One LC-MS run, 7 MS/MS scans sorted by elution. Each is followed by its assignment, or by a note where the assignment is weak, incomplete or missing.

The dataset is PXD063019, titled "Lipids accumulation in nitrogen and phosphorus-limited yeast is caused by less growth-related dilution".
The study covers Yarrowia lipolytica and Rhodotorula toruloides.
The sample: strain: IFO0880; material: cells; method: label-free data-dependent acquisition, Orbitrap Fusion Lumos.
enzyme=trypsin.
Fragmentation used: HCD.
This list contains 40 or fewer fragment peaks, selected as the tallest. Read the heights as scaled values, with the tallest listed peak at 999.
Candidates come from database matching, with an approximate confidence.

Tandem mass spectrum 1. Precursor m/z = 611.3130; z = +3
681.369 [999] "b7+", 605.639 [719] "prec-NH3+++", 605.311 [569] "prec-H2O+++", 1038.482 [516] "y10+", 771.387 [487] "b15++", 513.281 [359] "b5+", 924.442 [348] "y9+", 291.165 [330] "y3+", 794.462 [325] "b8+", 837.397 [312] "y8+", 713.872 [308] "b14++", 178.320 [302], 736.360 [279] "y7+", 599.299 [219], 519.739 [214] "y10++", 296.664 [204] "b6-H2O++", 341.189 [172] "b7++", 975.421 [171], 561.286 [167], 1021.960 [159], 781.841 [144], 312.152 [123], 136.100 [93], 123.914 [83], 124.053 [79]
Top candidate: RAPSTPALNSTSSRN[Deamidated]GSK 90%
PTMs: deamidation on N15
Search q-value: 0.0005
Neutral mass: 1830.917 Da

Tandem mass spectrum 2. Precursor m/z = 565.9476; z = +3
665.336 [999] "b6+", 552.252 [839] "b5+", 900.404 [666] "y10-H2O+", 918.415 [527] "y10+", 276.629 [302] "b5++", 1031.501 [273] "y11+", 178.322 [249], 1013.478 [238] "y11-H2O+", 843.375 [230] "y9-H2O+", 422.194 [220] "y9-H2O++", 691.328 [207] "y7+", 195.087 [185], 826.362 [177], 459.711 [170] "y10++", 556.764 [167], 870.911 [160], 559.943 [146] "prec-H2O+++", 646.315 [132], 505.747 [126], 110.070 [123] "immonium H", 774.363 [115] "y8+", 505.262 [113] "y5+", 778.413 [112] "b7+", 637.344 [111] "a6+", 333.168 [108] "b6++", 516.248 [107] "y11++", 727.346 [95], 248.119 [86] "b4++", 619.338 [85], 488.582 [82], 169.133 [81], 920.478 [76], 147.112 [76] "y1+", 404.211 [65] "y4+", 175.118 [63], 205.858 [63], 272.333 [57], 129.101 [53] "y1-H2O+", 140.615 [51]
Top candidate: HTQQGLLGST[Dehydrated]GETEGAK 80% / HTQQGLLGS[Dehydrated]TGETEGAK 10%
Neutral mass: 1694.821 Da

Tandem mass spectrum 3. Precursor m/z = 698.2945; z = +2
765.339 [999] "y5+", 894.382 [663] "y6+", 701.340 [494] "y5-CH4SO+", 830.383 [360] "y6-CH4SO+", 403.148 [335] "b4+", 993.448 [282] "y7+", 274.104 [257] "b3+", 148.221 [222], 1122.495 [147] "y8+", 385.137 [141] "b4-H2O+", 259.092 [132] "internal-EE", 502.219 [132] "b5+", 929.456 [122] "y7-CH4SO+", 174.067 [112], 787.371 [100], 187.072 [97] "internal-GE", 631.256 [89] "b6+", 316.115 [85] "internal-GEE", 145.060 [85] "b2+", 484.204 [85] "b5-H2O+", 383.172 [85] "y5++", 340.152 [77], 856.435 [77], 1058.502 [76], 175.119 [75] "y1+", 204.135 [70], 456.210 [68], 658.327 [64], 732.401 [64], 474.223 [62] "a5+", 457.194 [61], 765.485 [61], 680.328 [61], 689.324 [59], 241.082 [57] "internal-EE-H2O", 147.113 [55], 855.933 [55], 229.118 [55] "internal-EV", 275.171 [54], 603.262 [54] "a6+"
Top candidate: SGEEVEPW[Dioxidation]QM[Oxidation]R 85%
PTMs: dioxidation on W8 and oxidation on M10
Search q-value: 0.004
Neutral mass: 1394.574 Da

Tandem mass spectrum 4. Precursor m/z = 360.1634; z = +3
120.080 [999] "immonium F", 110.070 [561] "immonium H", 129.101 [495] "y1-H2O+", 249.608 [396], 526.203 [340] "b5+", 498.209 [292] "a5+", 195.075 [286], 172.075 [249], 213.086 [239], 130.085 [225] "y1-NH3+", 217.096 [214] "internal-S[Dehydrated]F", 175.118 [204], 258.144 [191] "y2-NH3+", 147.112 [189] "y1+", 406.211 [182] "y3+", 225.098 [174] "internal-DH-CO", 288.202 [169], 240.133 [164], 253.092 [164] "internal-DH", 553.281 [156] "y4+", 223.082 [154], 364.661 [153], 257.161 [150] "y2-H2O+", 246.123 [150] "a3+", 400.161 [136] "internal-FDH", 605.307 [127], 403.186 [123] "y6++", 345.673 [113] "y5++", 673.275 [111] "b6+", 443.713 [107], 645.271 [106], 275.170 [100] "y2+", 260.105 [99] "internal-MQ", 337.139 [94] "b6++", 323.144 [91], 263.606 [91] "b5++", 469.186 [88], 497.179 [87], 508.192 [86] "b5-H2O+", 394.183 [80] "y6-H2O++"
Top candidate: GS[Dehydrated]FDHFMQK 45% / GSFD[Dehydrated]HFMQK 40%
Neutral mass: 1077.468 Da

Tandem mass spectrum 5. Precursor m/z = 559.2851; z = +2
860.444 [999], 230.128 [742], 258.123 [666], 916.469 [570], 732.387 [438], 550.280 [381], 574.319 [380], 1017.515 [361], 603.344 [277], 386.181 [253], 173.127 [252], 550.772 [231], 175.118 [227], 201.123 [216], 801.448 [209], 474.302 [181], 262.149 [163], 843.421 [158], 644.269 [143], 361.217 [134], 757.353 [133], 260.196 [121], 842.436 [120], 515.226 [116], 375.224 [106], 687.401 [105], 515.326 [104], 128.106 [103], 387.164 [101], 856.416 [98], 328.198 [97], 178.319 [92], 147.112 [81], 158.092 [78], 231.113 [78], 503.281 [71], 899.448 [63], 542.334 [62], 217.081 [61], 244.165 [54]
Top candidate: unidentified
Neutral mass: 1116.556 Da

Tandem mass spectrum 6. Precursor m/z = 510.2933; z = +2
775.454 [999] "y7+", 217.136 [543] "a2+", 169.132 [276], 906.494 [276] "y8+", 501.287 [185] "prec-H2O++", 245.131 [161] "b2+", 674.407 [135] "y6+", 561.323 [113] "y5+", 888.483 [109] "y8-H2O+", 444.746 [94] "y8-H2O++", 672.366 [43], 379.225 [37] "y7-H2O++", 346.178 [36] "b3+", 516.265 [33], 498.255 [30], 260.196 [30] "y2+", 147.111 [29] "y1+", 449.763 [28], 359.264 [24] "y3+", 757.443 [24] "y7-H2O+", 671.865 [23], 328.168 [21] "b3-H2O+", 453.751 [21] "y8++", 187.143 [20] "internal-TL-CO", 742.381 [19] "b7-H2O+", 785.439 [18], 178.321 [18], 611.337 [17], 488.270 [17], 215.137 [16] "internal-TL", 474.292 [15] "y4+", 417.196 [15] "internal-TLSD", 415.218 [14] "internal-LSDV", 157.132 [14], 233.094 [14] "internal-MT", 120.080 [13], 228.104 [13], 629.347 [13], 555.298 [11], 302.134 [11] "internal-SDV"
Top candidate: IMTLSDVLK 99%
PTMs: none
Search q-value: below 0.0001
Neutral mass: 1018.572 Da
Termini: one end was not made by the enzyme

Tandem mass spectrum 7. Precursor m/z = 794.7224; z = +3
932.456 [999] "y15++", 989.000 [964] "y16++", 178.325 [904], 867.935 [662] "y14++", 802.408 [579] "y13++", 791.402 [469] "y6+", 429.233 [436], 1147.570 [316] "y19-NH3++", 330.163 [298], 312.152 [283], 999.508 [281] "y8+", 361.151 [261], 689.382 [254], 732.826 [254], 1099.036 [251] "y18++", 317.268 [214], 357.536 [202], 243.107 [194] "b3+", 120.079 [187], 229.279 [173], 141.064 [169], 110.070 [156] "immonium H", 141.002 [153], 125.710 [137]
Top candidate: ANGYIEMYLTNIAHPYQEVR 90%
PTMs: none
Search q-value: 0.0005
Neutral mass: 2381.145 Da
Termini: one end was not made by the enzyme